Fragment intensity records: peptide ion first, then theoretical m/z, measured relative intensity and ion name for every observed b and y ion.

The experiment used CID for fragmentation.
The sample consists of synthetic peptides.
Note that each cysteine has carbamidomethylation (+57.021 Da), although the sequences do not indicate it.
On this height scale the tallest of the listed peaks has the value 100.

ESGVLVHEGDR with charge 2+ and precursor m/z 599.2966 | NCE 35
- 175.119 | 4 <y(1)>,
- 274.103 | 4 <b(3)>,
- 307.138 | 4 <y(5)++>,
- 347.167 | 14 <y(3)>,
- 356.672 | 5 <y(6)++>,
- 373.172 | 7 <b(4)>,
- 413.214 | 14 <y(7)++>,
- 462.749 | 6 <y(8)++>,
- 476.210 | 23 <y(4)>,
- 486.256 | 16 <b(5)>,
- 491.259 | 28 <y(9)++>,
- 534.775 | 20 <y(10)++>,
- 585.324 | 10 <b(6)>,
- 613.269 | 100 <y(5)>,
- 712.337 | 62 <y(6)>,
- 722.383 | 11 <b(7)>,
- 825.421 | 71 <y(7)>,
- 851.426 | 9 <b(8)>,
- 924.490 | 2 <y(8)>,
- 981.511 | 5 <y(9)>,
- 1023.474 | 11 <b(10)>

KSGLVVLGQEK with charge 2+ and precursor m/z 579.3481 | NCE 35
- 216.134 | 5 <b(2)>,
- 276.155 | 5 <y(2)>,
- 386.240 | 11 <b(4)>,
- 404.214 | 2 <y(3)>,
- 461.235 | 37 <y(4)>,
- 485.308 | 18 <b(5)>,
- 574.320 | 17 <y(5)>,
- 584.377 | 4 <b(6)>,
- 673.388 | 60 <y(6)>,
- 697.461 | 20 <b(7)>,
- 754.482 | 5 <b(8)>,
- 772.456 | 49 <y(7)>,
- 882.541 | 10 <b(9)>,
- 885.540 | 6 <y(8)>,
- 942.562 | 39 <y(9)>,
- 1011.583 | 25 <b(10)>,
- 1029.594 | 100 <y(10)>

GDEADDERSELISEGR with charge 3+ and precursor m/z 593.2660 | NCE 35
- 173.056 | 5 <b(2)>,
- 175.119 | 2 <y(1)>,
- 232.140 | 6 <y(2)>,
- 281.153 | 8 <y(5)++>,
- 302.098 | 6 <b(3)>,
- 337.695 | 9 <y(6)++>,
- 361.183 | 17 <y(3)>,
- 373.135 | 8 <b(4)>,
- 402.217 | 3 <y(7)++>,
- 444.670 | 6 <b(8)++>,
- 448.215 | 100 <y(4)>,
- 488.162 | 14 <b(5)>,
- 523.783 | 12 <y(9)++>,
- 552.707 | 27 <b(10)++>,
- 561.299 | 88 <y(5)>,
- 588.304 | 9 <y(10)++>,
- 603.189 | 6 <b(6)>,
- 609.249 | 83 <b(11)++>,
- 645.818 | 11 <y(11)++>,
- 665.792 | 97 <b(12)++>,
- 674.383 | 27 <y(6)>,
- 703.331 | 70 <y(12)++>,
- 709.307 | 28 <b(13)++>,
- 732.232 | 9 <b(7)>,
- 738.850 | 75 <y(13)++>,
- 773.829 | 17 <b(14)++>,
- 802.340 | 14 <b(15)++>,
- 803.426 | 39 <y(7)>,
- 860.885 | 3 <y(15)++>,
- 888.333 | 5 <b(8)>,
- 890.458 | 2 <y(8)>,
- 1104.408 | 9 <b(10)>,
- 1217.492 | 6 <b(11)>

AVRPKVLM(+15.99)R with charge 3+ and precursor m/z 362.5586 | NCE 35
- 171.113 | 10 <b(2)>,
- 175.119 | 9 <y(1)>,
- 218.123 | 9 <y(3)++>,
- 267.657 | 41 <y(4)++>,
- 276.684 | 9 <b(5)++>,
- 322.154 | 40 <y(2)>,
- 326.219 | 96 <b(6)++>,
- 327.214 | 26 <b(3)>,
- 380.231 | 10 <y(6)++>,
- 382.761 | 38 <b(7)++>,
- 424.267 | 13 <b(4)>,
- 435.238 | 100 <y(3)>,
- 456.278 | 1 <b(8)++>,
- 458.281 | 53 <y(7)++>,
- 507.816 | 24 <y(8)++>,
- 534.307 | 27 <y(4)>,
- 552.362 | 91 <b(5)>,
- 651.430 | 6 <b(6)>,
- 759.455 | 1 <y(6)>

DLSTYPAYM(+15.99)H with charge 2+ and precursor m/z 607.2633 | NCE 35
- 229.118 | 7 <b(2)>,
- 316.150 | 4 <b(3)>,
- 399.168 | 13 <y(6)++>,
- 417.198 | 2 <b(4)>,
- 449.692 | 2 <y(7)++>,
- 466.175 | 3 <y(3)>,
- 493.208 | 17 <y(8)++>,
- 537.213 | 3 <y(4)>,
- 549.750 | 3 <y(9)++>,
- 580.261 | 34 <b(5)>,
- 634.265 | 100 <y(5)>,
- 677.314 | 2 <b(6)>,
- 748.351 | 1 <b(7)>,
- 797.329 | 24 <y(6)>,
- 898.376 | 11 <y(7)>,
- 985.408 | 18 <y(8)>

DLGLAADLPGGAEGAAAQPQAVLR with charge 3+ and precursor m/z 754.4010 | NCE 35
- 286.140 | 3 <b(3)>,
- 288.203 | 4 <y(2)>,
- 342.214 | 6 <y(6)++>,
- 387.271 | 2 <y(3)>,
- 399.224 | 4 <b(4)>,
- 406.243 | 1 <y(7)++>,
- 441.761 | 2 <y(8)++>,
- 458.309 | 3 <y(4)>,
- 470.261 | 7 <b(5)>,
- 477.280 | 1 <y(9)++>,
- 512.799 | 2 <y(10)++>,
- 541.298 | 10 <b(6)>,
- 586.367 | 4 <y(5)>,
- 605.831 | 2 <y(12)++>,
- 641.349 | 5 <y(13)++>,
- 656.325 | 9 <b(7)>,
- 669.860 | 3 <y(14)++>,
- 683.420 | 100 <y(6)>,
- 698.371 | 6 <y(15)++>,
- 746.897 | 15 <y(16)++>,
- 769.409 | 27 <b(8)>,
- 803.439 | 7 <y(17)++>,
- 811.478 | 28 <y(7)>,
- 860.952 | 10 <y(18)++>,
- 866.462 | 3 <b(9)>,
- 882.516 | 20 <y(8)>,
- 896.471 | 15 <y(19)++>,
- 923.483 | 5 <b(10)>,
- 931.990 | 23 <y(20)++>,
- 953.553 | 11 <y(9)>,
- 980.505 | 2 <b(11)>,
- 988.532 | 1 <y(21)++>,
- 1017.042 | 2 <y(22)++>,
- 1024.590 | 8 <y(10)>,
- 1051.542 | 3 <b(12)>,
- 1081.611 | 2 <y(11)>,
- 1180.584 | 4 <b(13)>,
- 1237.606 | 2 <b(14)>,
- 1308.643 | 3 <b(15)>,
- 1379.680 | 1 <b(16)>,
- 1578.776 | 3 <b(18)>

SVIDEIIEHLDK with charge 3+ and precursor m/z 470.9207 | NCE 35
- 187.108 | 7 <b(2)>,
- 498.772 | 2 <y(8)++>,
- 556.285 | 8 <y(9)++>,
- 612.827 | 100 <y(10)++>

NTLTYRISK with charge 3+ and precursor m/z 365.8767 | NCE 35
- 147.113 | 3 <y(1)>,
- 216.098 | 18 <b(2)>,
- 329.182 | 5 <b(3)>,
- 333.700 | 16 <y(5)++>,
- 347.229 | 18 <y(3)>,
- 375.201 | 3 <b(6)++>,
- 384.224 | 45 <y(6)++>,
- 430.230 | 3 <b(4)>,
- 431.743 | 5 <b(7)++>,
- 440.766 | 100 <y(7)++>,
- 475.259 | 13 <b(8)++>,
- 491.290 | 29 <y(8)++>,
- 503.330 | 3 <y(4)>

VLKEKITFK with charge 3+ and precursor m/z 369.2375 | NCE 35
- 147.113 | 4 <y(1)>,
- 213.160 | 4 <b(2)>,
- 254.660 | 4 <y(4)++>,
- 294.181 | 7 <y(2)>,
- 299.700 | 3 <b(5)++>,
- 318.708 | 1 <y(5)++>,
- 356.242 | 5 <b(6)++>,
- 383.229 | 1 <y(6)++>,
- 395.229 | 8 <y(3)>,
- 406.766 | 3 <b(7)++>,
- 447.276 | 50 <y(7)++>,
- 470.297 | 2 <b(4)>,
- 480.300 | 4 <b(8)++>,
- 503.818 | 100 <y(8)++>,
- 508.313 | 4 <y(4)>,
- 598.392 | 2 <b(5)>,
- 765.451 | 3 <y(6)>

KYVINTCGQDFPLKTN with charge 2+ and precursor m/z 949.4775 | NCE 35
- 292.166 | 2 <b(2)>,
- 362.203 | 11 <y(3)>,
- 391.234 | 7 <b(3)>,
- 475.287 | 3 <y(4)>,
- 504.318 | 16 <b(4)>,
- 572.340 | 44 <y(5)>,
- 590.277 | 2 <y(10)++>,
- 618.361 | 6 <b(5)>,
- 640.801 | 2 <y(11)++>,
- 663.811 | 1 <b(11)++>,
- 697.822 | 2 <y(12)++>,
- 712.337 | 3 <b(12)++>,
- 719.409 | 69 <y(6)>,
- 754.364 | 3 <y(13)++>,
- 768.879 | 4 <b(13)++>,
- 803.898 | 2 <y(14)++>,
- 832.927 | 14 <b(14)++>,
- 834.436 | 10 <y(7)>,
- 879.439 | 9 <b(7)>,
- 883.451 | 94 <b(15)++>,
- 885.430 | 19 <y(15)++>,
- 936.461 | 3 <b(8)>,
- 1019.516 | 11 <y(9)>,
- 1064.519 | 10 <b(9)>,
- 1179.546 | 100 <y(10)>,
- 1280.594 | 14 <y(11)>,
- 1326.615 | 87 <b(11)>,
- 1394.637 | 28 <y(12)>,
- 1423.667 | 2 <b(12)>,
- 1507.721 | 15 <y(13)>,
- 1536.752 | 31 <b(13)>,
- 1606.789 | 8 <y(14)>,
- 1664.846 | 2 <b(14)>,
- 1769.853 | 3 <y(15)>

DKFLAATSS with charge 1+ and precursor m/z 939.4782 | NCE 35
- 391.198 | 3 <b(3)>,
- 504.282 | 17 <b(4)>,
- 549.288 | 5 <y(6)>,
- 575.319 | 34 <b(5)>,
- 646.356 | 66 <b(6)>,
- 696.356 | 7 <y(7)>,
- 747.404 | 73 <b(7)>,
- 824.451 | 15 <y(8)>,
- 834.436 | 100 <b(8)>

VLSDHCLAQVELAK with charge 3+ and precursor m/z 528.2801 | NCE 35
- 213.160 | 5 <b(2)>,
- 344.205 | 1 <y(6)++>,
- 379.724 | 2 <y(7)++>,
- 413.200 | 2 <b(7)++>,
- 448.718 | 6 <b(8)++>,
- 460.277 | 4 <y(4)>,
- 512.748 | 8 <b(9)++>,
- 516.281 | 6 <y(9)++>,
- 559.345 | 8 <y(5)>,
- 562.282 | 1 <b(10)++>,
- 584.811 | 26 <y(10)++>,
- 626.803 | 1 <b(11)++>,
- 642.324 | 2 <y(11)++>,
- 685.840 | 100 <y(12)++>,
- 687.404 | 21 <y(6)>,
- 718.864 | 2 <b(13)++>,
- 742.382 | 13 <y(13)++>,
- 758.441 | 5 <y(7)>,
- 896.429 | 2 <b(8)>

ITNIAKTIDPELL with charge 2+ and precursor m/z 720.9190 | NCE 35
- 245.186 | 4 <y(2)>,
- 329.182 | 4 <b(3)>,
- 442.266 | 9 <b(4)>,
- 471.281 | 35 <y(4)>,
- 485.782 | 1 <b(9)++>,
- 513.303 | 8 <b(5)>,
- 586.308 | 34 <y(5)>,
- 598.830 | 28 <b(11)++>,
- 613.853 | 2 <y(11)++>,
- 641.398 | 18 <b(6)>,
- 655.372 | 100 <b(12)++>,
- 664.377 | 5 <y(12)++>,
- 699.392 | 3 <y(6)>,
- 742.446 | 3 <b(7)>,
- 800.440 | 6 <y(7)>,
- 855.530 | 39 <b(8)>,
- 928.535 | 12 <y(8)>,
- 970.557 | 56 <b(9)>,
- 999.572 | 26 <y(9)>,
- 1067.609 | 1 <b(10)>,
- 1112.656 | 2 <y(10)>,
- 1196.652 | 19 <b(11)>,
- 1226.699 | 4 <y(11)>,
- 1309.736 | 1 <b(12)>

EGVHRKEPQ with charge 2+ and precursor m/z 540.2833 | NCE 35
- 187.071 | 1 <b(2)>,
- 244.129 | 86 <y(2)>,
- 354.201 | 3 <b(6)++>,
- 373.172 | 3 <y(3)>,
- 397.717 | 26 <y(6)++>,
- 418.722 | 6 <b(7)++>,
- 423.199 | 3 <b(4)>,
- 447.251 | 11 <y(7)++>,
- 467.249 | 31 <b(8)++>,
- 475.762 | 86 <y(8)++>,
- 501.267 | 10 <y(4)>,
- 579.300 | 5 <b(5)>,
- 657.368 | 12 <y(5)>,
- 707.395 | 29 <b(6)>,
- 794.427 | 9 <y(6)>,
- 836.437 | 100 <b(7)>,
- 933.490 | 2 <b(8)>